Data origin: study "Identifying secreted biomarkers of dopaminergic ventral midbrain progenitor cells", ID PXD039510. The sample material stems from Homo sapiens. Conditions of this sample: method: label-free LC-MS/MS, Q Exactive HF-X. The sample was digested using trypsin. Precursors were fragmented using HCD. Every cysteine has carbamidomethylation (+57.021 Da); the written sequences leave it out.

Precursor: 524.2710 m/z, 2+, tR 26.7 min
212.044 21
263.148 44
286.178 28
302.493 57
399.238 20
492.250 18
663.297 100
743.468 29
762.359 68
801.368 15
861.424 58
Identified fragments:
y7	663.297
y8	762.359
y9	861.424
b3	286.178
Call: SVVVGGASEDK
Match confidence: 0.90
Lower-ranked matches: none close
PTMs: none | Monoisotopic mass: 1046.5244 Da | Mass error: +2.9 ppm | Share of listed intensity explained: 56% | Bonds covered: 3 of 10 | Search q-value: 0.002 | Neutral mass: 1046.527 Da | Order not shown by the fragments: S1-V2, G5-K11